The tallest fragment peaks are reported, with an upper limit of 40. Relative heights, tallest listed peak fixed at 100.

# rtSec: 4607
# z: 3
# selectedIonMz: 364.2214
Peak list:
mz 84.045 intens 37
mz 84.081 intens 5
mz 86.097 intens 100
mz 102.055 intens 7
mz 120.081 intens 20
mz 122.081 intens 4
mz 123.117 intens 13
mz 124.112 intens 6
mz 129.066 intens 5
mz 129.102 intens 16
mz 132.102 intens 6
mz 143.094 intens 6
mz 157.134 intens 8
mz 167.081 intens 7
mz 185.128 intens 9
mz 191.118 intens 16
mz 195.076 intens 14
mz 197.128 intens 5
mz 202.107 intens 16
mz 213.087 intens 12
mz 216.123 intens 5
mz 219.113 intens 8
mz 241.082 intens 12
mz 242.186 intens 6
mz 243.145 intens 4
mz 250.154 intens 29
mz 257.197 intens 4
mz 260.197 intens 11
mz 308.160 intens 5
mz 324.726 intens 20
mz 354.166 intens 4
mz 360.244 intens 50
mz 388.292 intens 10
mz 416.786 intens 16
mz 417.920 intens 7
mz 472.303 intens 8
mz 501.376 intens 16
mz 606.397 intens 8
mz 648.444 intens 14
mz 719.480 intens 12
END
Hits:
1. EEIAFLKKL: near certain
PTMs: none; Monoisotopic mass: 1089.6434 Da; Explained intensity: 71%; Source protein: Vimentin (VIM, P08670); Protein positions: 229-237; Protein's organism: Homo sapiens; Order not fixed by the main ion series: none
Peak assignments: [(132.10, "y1+"), (260.20, "y2+"), (388.29, "y3+"), (501.38, "y4+"), (648.44, "y5+"), (324.73, "y5++"), (719.48, "y6+"), (360.24, "y6++"), (416.79, "y7++"), (242.19, "y2-H2O+"), (472.30, "y8-H2O++"), (241.08, "b2-H2O+"), (354.17, "b3-H2O+"), (102.06, "a1+"), (157.13, "IA-CO internal"), (185.13, "IA internal"), (191.12, "AF-CO internal"), (219.11, "AF internal"), (257.20, "KK internal"), (84.05, "Imm-E-H2O"), (84.08, "Imm-K-NH3"), (86.10, "Imm-L/I"), (120.08, "Imm-F")]

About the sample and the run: Taxonomy: Homo sapiens. The sample: strain: HMy2.C1R transfected with HLA-B*40:02; material: B lymphoblastoid cells; extract: HLA class I-bound peptides (W6/32 immunoaffinity, acid elution). The peptides went into the measurement without being digested by a protease. Which instrument and fragmentation? Q Exactive and HCD.